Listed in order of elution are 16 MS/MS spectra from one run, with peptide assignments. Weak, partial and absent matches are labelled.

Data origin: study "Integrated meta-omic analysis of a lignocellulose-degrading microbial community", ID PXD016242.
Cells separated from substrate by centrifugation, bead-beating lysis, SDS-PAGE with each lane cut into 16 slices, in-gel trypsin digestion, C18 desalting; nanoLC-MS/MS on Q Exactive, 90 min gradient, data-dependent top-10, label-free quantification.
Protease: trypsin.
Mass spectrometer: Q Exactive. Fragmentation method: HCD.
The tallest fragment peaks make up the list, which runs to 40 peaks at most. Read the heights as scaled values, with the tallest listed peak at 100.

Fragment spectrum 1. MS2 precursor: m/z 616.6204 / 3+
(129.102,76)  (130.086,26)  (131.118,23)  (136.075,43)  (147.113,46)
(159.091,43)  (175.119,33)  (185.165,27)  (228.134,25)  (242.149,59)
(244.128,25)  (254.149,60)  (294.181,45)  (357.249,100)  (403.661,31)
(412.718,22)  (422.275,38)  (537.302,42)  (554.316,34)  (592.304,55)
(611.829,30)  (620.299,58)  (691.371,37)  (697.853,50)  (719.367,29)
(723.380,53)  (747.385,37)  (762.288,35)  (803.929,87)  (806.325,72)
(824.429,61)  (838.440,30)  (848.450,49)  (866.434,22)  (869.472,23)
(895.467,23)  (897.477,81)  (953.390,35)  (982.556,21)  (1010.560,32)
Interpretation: AGVNPETDFATWDKFK, carrying a sodium ion in place of a proton (+21.982 Da) at an undetermined site, high
Protein match: Extracellular solute-binding protein family 1 (Cthe_1020, A3DE73)
Fragment assignments: 129.102 -> y1-H2O | 130.086 -> y1-NH3 | 147.113 -> y1 | 159.091 -> W immonium | 228.134 -> b3 | 294.181 -> y2 | 412.718 -> y6++ | 422.275 -> y3 | 537.302 -> y4 | 723.380 -> y5 | 806.325 -> b8 | 824.429 -> y6 | 895.467 -> y7 | 953.390 -> b9

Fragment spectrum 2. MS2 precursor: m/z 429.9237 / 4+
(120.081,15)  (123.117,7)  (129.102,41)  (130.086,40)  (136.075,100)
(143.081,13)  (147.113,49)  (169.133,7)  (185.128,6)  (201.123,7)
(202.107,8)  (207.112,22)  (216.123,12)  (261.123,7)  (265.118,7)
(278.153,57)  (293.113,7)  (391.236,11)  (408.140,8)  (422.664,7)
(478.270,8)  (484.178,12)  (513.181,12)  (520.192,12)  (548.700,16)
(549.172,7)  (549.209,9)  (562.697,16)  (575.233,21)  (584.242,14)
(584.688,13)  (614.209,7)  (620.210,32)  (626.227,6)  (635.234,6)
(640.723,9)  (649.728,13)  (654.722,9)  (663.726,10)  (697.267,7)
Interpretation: AAYEDPYFEDSLMK + a calcium ion in place of two protons (+37.947 Da) (site open), low
Fragment assignments: 120.081 -> F immonium | 129.102 -> y1-H2O | 130.086 -> y1-NH3 | 136.075 -> Y immonium | 143.081 -> b2 | 147.113 -> y1 | 201.123 -> SL internal | 261.123 -> y2-NH3 | 265.118 -> YE-CO internal | 278.153 -> y2 | 293.113 -> YE internal | 391.236 -> y3 | 408.140 -> YED internal | 478.270 -> y4 | 575.233 -> y9-H2O++ | 584.242 -> y9++ | 697.267 -> y11-H2O++

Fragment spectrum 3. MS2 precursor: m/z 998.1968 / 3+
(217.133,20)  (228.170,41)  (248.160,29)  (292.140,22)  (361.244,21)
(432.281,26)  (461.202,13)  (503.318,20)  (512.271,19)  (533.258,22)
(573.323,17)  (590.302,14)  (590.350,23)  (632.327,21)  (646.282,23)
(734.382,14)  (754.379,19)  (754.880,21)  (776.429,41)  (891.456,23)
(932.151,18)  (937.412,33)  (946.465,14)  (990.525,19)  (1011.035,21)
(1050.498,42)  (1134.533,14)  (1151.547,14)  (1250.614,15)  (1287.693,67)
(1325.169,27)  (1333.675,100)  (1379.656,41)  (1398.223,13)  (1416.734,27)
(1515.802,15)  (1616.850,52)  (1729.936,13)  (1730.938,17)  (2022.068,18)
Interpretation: VVKPFTDANPH(+57.02)ITVEPTVVDWSAALTK, moderate
Fragment assignments: 228.170 -> VK internal | 248.160 -> y2 | 292.140 -> PH(+57.02) internal | 361.244 -> y3 | 432.281 -> y4 | 461.202 -> PFTD internal | 503.318 -> y5 | 512.271 -> PTVVD internal | 573.323 -> y6-NH3 | 590.350 -> y6 | 632.327 -> b11++ | 646.282 -> PFTDAN internal | 734.382 -> PH(+57.02)ITVE internal | 776.429 -> y7 | 891.456 -> y8 | 932.151 -> y25+++ | 990.525 -> y9 | 1011.035 -> y18++ | 1287.693 -> y12 | 1325.169 -> y24-NH3++ | 1333.675 -> y24++ | 1416.734 -> y13 | 1515.802 -> y14 | 1616.850 -> y15 | 1729.936 -> y16 | 1730.938 -> y16 M+1

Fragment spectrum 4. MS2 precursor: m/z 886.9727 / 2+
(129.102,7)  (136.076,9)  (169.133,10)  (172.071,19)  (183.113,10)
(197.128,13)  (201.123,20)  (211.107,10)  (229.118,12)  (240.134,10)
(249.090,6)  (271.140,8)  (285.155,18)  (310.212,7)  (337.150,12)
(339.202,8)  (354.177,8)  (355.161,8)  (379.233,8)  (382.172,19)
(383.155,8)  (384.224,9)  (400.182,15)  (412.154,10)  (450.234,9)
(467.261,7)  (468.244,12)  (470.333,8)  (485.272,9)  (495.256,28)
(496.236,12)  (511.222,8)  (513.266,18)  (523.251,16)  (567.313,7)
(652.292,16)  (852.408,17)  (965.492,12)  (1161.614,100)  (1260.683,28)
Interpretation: EVGNIVPVISIEGW(+3.99)EK, high
Elemental formula: C80H129N19O26; Backbone bonds with an ion: 8 of 15; Protein match: Fe-S oxidoreductase (COPRO5265_1239, B5Y9U8)
Fragment assignments: 129.102 -> y1-H2O | 169.133 -> VP-CO internal | 172.071 -> GN internal | 197.128 -> VP internal | 201.123 -> a2 | 211.107 -> b2-H2O | 229.118 -> b2 | 271.140 -> VGN internal | 285.155 -> GNI internal | 310.212 -> IVP internal | 382.172 -> b4-H2O | 383.155 -> b4-NH3 | 384.224 -> VGNI internal | 400.182 -> b4 | 485.272 -> a5 | 495.256 -> b5-H2O | 496.236 -> b5-NH3 | 513.266 -> b5 | 523.251 -> y4 | 652.292 -> y5 | 852.408 -> y7 | 965.492 -> y8 | 1161.614 -> y10 | 1260.683 -> y11

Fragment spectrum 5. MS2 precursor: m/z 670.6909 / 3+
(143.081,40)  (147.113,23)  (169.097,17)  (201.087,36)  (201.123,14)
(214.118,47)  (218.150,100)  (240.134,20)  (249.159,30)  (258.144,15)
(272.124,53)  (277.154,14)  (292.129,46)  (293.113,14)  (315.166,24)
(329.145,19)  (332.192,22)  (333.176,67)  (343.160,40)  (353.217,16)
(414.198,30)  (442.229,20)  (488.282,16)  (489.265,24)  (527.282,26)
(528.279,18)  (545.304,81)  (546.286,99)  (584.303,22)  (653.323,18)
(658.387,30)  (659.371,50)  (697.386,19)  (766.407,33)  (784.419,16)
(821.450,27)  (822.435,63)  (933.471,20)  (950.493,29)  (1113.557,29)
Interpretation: AAAEALGLSLYQYIGGVN(+0.98)AK, high
Elemental formula: C91H144N22O29; Backbone bonds with an ion: 17 of 19; Protein match: Enolase (eno, A3DBQ5)
Fragment assignments: 143.081 -> b2 | 147.113 -> y1 | 201.087 -> AE internal | 201.123 -> y2-NH3 | 214.118 -> b3 | 218.150 -> y2 | 240.134 -> GLS-H2O internal | 249.159 -> LY-CO internal | 258.144 -> GLS internal | 272.124 -> AAE internal | 277.154 -> LY internal | 292.129 -> YQ internal | 315.166 -> y3-H2O | 329.145 -> GGVN(+0.98) internal | 333.176 -> y3 | 343.160 -> b4 | 414.198 -> b5 | 489.265 -> y5 | 527.282 -> b6 | 546.286 -> y6 | 584.303 -> b7 | 659.371 -> y7 | 697.386 -> b8 | 766.407 -> b9-H2O | 784.419 -> b9 | 822.435 -> y8 | 933.471 -> y9-NH3 | 950.493 -> y9 | 1113.557 -> y10

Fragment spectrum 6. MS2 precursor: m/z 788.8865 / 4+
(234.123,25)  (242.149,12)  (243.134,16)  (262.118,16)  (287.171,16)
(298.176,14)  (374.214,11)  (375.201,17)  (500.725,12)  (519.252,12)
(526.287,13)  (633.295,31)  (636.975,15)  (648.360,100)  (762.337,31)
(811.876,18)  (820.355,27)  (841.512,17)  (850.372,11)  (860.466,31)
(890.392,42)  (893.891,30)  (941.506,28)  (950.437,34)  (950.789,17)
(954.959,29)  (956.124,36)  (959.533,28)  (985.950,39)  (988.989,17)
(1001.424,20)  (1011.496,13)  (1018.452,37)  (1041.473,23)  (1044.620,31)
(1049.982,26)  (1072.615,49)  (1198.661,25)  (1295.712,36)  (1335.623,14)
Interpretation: TGKPVTLDELQAIFPMELIQQENSQER, carrying a calcium ion in place of two protons (+37.947 Da) at an undetermined site, high
Protein match: Tryptophan synthase beta chain (trpB, A3DER4)
Fragment assignments: 242.149 -> b5++ | 243.134 -> EL internal | 287.171 -> b3 | 298.176 -> PVT internal | 500.725 -> y8-H2O++ | 519.252 -> y4 | 526.287 -> PVTLD internal | 633.295 -> y5 | 762.337 -> y6 | 820.355 -> y13++ | 890.392 -> y7 | 893.891 -> y14++ | 950.437 -> y15++ | 954.959 -> b17++ | 985.950 -> y16++ | 1001.424 -> y8-NH3 | 1011.496 -> b18++ | 1018.452 -> y8 | 1041.473 -> y17-NH3++ | 1049.982 -> y17++ | 1335.623 -> y22++

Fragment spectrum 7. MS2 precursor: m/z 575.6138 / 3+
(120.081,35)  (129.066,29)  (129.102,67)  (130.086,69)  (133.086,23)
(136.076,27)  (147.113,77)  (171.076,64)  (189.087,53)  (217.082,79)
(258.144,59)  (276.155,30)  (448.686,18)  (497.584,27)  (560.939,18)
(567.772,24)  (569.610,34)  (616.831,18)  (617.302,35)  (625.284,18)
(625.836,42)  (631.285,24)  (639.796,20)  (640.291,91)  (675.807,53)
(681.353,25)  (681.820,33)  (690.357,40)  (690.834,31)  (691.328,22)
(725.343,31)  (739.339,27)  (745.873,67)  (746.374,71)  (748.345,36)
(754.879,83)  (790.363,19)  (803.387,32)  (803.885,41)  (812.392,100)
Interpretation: TDEEAIQVILEAVEK plus a calcium ion in place of two protons (+37.947 Da), site not determined, low
Fragment assignments: 129.102 -> y1-H2O | 130.086 -> y1-NH3 | 147.113 -> y1 | 189.087 -> a2 | 217.082 -> b2 | 258.144 -> y2-H2O | 276.155 -> y2 | 569.610 -> prec-H2O+++ | 681.353 -> y12-H2O++ | 690.357 -> y12++ | 745.873 -> y13-H2O++ | 746.374 -> y13-H2O++ M+1 | 754.879 -> y13++ | 803.387 -> y14-H2O++ | 803.885 -> y14-NH3++ | 812.392 -> y14++

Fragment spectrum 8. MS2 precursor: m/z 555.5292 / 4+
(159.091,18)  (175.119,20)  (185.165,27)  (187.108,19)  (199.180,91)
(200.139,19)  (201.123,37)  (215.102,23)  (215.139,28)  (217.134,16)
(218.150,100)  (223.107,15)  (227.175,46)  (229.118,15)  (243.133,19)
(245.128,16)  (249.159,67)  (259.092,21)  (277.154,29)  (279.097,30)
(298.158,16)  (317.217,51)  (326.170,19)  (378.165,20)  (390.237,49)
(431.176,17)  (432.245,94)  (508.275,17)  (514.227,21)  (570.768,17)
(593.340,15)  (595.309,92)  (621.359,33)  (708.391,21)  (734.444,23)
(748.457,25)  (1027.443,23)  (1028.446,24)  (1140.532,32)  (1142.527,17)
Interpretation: LLYLEDEELLEELYDVAK and a sodium ion in place of a proton (+21.982 Da), position not fixed by the fragments, high
Protein match: Biotin and thiamin synthesis associated (Cthe_0654, A3DD60)
Fragment assignments: 187.108 -> DV-CO internal | 199.180 -> a2 | 200.139 -> y2-H2O | 201.123 -> y2-NH3 | 215.102 -> DV internal | 215.139 -> EL-CO internal | 218.150 -> y2 | 227.175 -> b2 | 243.133 -> EL internal | 249.159 -> LY-CO internal | 259.092 -> EE internal | 277.154 -> LY internal | 279.097 -> YD internal | 298.158 -> y5++ | 317.217 -> y3 | 378.165 -> YDV internal | 390.237 -> b3 | 432.245 -> y4 | 595.309 -> y5 | 708.391 -> y6 | 1140.532 -> b9

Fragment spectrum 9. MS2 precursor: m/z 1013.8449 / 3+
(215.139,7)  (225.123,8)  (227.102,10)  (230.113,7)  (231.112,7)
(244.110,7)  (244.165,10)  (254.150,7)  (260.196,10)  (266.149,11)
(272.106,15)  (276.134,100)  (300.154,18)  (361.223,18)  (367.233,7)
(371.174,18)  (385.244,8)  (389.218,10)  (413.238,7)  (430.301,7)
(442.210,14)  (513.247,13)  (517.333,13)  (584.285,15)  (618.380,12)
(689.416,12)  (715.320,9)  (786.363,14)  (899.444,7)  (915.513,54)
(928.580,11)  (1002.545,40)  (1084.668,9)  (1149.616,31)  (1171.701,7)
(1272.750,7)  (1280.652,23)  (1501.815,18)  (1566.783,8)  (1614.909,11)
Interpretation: GFAIPC(+71.04)VAAAMALDAGTQMFSPEATSGLIK, very low
Fragment assignments: 227.102 -> PE internal | 230.113 -> TQ internal | 244.110 -> PC(+71.04)-CO internal | 260.196 -> y2 | 272.106 -> PC(+71.04) internal | 276.134 -> b3 | 300.154 -> ALD internal | 361.223 -> a4 | 371.174 -> PC(+71.04)V internal | 389.218 -> b4 | 430.301 -> y4 | 442.210 -> PC(+71.04)VA internal | 513.247 -> PC(+71.04)VAA internal | 517.333 -> y5 | 584.285 -> PC(+71.04)VAAA internal | 618.380 -> y6 | 689.416 -> y7 | 915.513 -> y9 | 1002.545 -> y10 | 1149.616 -> y11 | 1280.652 -> y12 | 1566.783 -> y15

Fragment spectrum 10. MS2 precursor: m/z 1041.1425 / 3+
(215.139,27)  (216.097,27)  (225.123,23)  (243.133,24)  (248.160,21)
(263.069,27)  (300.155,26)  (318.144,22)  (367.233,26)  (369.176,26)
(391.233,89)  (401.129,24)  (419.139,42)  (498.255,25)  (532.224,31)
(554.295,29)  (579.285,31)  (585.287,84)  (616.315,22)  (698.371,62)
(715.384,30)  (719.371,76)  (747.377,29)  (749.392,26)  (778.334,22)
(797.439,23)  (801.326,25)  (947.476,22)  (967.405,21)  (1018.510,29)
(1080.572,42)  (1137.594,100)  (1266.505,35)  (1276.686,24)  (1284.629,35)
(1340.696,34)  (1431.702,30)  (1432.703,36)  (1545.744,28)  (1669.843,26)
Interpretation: none found

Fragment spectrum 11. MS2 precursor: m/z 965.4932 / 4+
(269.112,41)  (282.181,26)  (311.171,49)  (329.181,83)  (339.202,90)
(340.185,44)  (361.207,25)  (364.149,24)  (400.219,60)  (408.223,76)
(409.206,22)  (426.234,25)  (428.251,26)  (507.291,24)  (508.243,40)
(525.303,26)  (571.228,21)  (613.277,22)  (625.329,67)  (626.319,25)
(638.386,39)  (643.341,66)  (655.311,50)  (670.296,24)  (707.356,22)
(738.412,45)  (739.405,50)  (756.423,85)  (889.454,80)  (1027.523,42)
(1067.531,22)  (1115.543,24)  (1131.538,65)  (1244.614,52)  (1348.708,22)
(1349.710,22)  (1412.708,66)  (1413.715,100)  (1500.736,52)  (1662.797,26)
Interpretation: NTLASGVIPQISVIMGPC(+57.02)AGGAVYSPAITDFIFM(+15.99)VDK isolated at M+3, high
Elemental formula: C173H275N41O52S3; Backbone bonds with an ion: 11 of 36
Fragment assignments: 282.181 -> PAI internal | 311.171 -> b3-H2O | 329.181 -> b3 | 339.202 -> IPQ internal | 361.207 -> y3 | 364.149 -> TDF internal | 400.219 -> b4 | 426.234 -> PQIS internal | 428.251 -> QISV internal | 508.243 -> y4 | 525.303 -> PQISV internal | 625.329 -> b7-H2O | 626.319 -> b7-NH3 | 638.386 -> PQISVI internal | 643.341 -> b7 | 655.311 -> y5 | 738.412 -> b8-H2O | 756.423 -> b8 | 1131.538 -> y9 | 1244.614 -> y10 | 1348.708 -> y12-CH4SO | 1349.710 -> y12-CH4SO M+1 | 1412.708 -> y12 | 1413.715 -> y12 M+1 | 1662.797 -> y14

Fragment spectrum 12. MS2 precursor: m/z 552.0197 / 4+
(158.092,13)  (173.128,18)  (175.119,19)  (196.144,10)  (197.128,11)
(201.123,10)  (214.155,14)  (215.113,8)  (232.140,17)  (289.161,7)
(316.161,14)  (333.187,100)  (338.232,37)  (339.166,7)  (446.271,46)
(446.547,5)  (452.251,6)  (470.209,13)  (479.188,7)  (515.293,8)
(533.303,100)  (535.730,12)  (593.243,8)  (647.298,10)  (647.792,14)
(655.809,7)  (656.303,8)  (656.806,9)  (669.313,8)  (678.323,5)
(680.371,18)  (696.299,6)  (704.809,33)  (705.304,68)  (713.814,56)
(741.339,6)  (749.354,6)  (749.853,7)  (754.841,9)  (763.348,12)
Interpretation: QIDLPFLMSVEDVFSITGR and a calcium ion in place of two protons (+37.947 Da), position not fixed by the fragments, low
Fragment assignments: 158.092 -> y1-NH3 | 173.128 -> SI-CO internal | 175.119 -> y1 | 201.123 -> SI internal | 214.155 -> a2 | 215.113 -> y2-NH3 | 232.140 -> y2 | 316.161 -> y3-NH3 | 333.187 -> y3 | 339.166 -> b3-H2O | 446.271 -> y4 | 452.251 -> b4-H2O | 515.293 -> y5-H2O | 533.303 -> y5 | 680.371 -> y6

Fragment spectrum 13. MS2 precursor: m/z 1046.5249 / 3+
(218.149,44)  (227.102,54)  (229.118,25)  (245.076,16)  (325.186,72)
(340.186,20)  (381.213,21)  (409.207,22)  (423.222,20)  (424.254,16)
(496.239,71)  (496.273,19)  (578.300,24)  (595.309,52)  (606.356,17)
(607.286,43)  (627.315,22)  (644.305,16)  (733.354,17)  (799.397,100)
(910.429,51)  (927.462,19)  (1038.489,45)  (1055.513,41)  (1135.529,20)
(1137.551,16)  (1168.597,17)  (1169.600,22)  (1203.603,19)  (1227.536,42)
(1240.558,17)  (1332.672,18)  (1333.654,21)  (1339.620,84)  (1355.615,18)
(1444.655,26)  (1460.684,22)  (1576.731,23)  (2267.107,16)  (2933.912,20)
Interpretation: FTMNITPVLGEMLLDEYLQQGFVDYAK isolated at M+2, high
Elemental formula: C144H219N31O43S2; Backbone bonds with an ion: 10 of 26; Protein match: Probable alpha-amylase, GH57 family (COPRO5265_1305, B5YA09)
Fragment assignments: 218.149 -> y2 | 229.118 -> LD internal | 245.076 -> DE internal | 381.213 -> y3 | 496.239 -> y4 | 496.273 -> PVLGE internal | 595.309 -> y5 | 607.286 -> b5 | 627.315 -> PVLGEM internal | 799.397 -> y7 | 910.429 -> y8-NH3 | 927.462 -> y8 | 1038.489 -> y9-NH3 | 1055.513 -> y9 | 1168.597 -> y10 | 1169.600 -> y10 M+1 | 1203.603 -> b11

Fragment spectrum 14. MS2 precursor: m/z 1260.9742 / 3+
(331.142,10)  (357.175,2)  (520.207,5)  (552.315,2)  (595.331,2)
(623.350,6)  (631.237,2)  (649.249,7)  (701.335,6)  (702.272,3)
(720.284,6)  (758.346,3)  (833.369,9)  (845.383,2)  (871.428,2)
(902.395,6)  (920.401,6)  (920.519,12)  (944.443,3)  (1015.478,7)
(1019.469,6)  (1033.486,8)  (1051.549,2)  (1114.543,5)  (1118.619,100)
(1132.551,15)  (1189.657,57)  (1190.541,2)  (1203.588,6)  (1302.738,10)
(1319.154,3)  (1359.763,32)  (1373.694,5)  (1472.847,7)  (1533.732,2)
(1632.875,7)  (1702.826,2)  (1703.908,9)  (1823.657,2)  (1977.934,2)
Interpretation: ISGDM(+15.99)LEASLVAGLC(+57.02)SVGAEVAC(+57.02)LGIAPTPTVAYLTR isolated at M+2, high
Elemental formula: C163H272N42O54S3; Backbone bonds with an ion: 18 of 36; Protein match: Phosphoglucosamine mutase (glmM, A3DEL6)
Fragment assignments: 331.142 -> GLC(+57.02) internal | 357.175 -> VGAE internal | 520.207 -> b5 | 552.315 -> y4 | 595.331 -> y11++ | 623.350 -> y5 | 833.369 -> b8 | 902.395 -> b9-H2O | 920.401 -> b9 | 920.519 -> y8 | 1015.478 -> b10-H2O | 1033.486 -> b10 | 1114.543 -> b11-H2O | 1118.619 -> y10 | 1132.551 -> b11 | 1189.657 -> y11 | 1203.588 -> b12 | 1302.738 -> y12 | 1359.763 -> y13 | 1373.694 -> b14 | 1472.847 -> y14 | 1533.732 -> b15 | 1632.875 -> y15 | 1703.908 -> y16

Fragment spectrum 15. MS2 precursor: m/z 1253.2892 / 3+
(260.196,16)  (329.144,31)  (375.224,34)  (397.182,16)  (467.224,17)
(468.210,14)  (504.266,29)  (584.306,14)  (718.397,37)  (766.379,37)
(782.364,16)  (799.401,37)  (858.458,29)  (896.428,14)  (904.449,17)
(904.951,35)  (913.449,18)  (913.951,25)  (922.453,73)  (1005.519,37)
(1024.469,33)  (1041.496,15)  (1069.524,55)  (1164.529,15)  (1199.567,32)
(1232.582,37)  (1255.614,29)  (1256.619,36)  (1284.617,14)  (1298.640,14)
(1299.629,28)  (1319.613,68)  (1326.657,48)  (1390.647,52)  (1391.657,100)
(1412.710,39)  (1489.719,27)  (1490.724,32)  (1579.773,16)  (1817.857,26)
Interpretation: QALGDVNTNQSAVLNAQTIAEQVASYFGM(+15.99)TLEDLK isolated at M+2, high
Elemental formula: C161H259N43O58S; Backbone bonds with an ion: 17 of 34; Protein match: Chromosomal replication initiator protein DnaA (dnaA, B5Y6N7)
Fragment assignments: 260.196 -> y2 | 329.144 -> DVN internal | 375.224 -> y3 | 467.224 -> b5-H2O | 468.210 -> b5-NH3 | 504.266 -> y4 | 584.306 -> b6 | 718.397 -> y6 | 782.364 -> b8-NH3 | 799.401 -> b8 | 858.458 -> y8-CH4SO | 904.449 -> y8-H2O | 913.449 -> b9 | 922.453 -> y8 | 1005.519 -> y9-CH4SO | 1024.469 -> b10-NH3 | 1041.496 -> b10 | 1069.524 -> y9 | 1199.567 -> b12 | 1232.582 -> y10 | 1255.614 -> y11-CH4SO | 1256.619 -> y11-CH4SO M+1 | 1298.640 -> b13 | 1319.613 -> y11 | 1326.657 -> y12-CH4SO | 1390.647 -> y12 | 1391.657 -> y12 M+1 | 1489.719 -> y13 | 1490.724 -> y13 M+1 | 1579.773 -> b16-NH3 | 1817.857 -> y16

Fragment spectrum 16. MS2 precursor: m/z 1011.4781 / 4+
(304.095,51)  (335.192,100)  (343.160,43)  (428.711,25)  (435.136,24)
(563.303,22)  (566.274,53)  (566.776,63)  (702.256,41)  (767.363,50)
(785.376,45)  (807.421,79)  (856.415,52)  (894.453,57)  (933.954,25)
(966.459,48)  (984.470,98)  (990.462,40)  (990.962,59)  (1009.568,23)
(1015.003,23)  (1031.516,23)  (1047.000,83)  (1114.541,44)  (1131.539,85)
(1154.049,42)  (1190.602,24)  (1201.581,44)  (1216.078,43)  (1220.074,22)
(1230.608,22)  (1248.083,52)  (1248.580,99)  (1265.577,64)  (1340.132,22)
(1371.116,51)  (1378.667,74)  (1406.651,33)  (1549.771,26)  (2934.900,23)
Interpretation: VDQGGGGTIAQFVANMGMDVIDC(+57.02)GVAVLSM(+15.99)HSPFEVTSK isolated at M+2, low; else VDQGGGGTIAQFVAN(+0.98)MGMDVIDC(+57.02)GVAVLSM(+15.99)HSPFEVTSK isolated at M+1, low
Protein match: M18 family aminopeptidase (Cthe_0726, A3DDD2)
Fragment assignments, taking the likeliest candidate: 304.095 -> GMD internal | 335.192 -> y3 | 343.160 -> b3 | 435.136 -> MGMD internal | 563.303 -> y5 | 767.363 -> b9-H2O | 785.376 -> b9 | 807.421 -> y7 | 856.415 -> b10 | 894.453 -> y8 | 966.459 -> b11-H2O | 984.470 -> b11 | 990.462 -> y18++ | 990.962 -> y18++ M+1 | 1015.003 -> y19-CH4SO++ | 1031.516 -> y9 | 1047.000 -> y19++ | 1131.539 -> b12 | 1154.049 -> y21++ | 1201.581 -> y11-CH4SO | 1216.078 -> y23-CH4SO++ | 1230.608 -> b13 | 1248.083 -> y23++ | 1248.580 -> y23++ M+1 | 1265.577 -> y11 | 1378.667 -> y12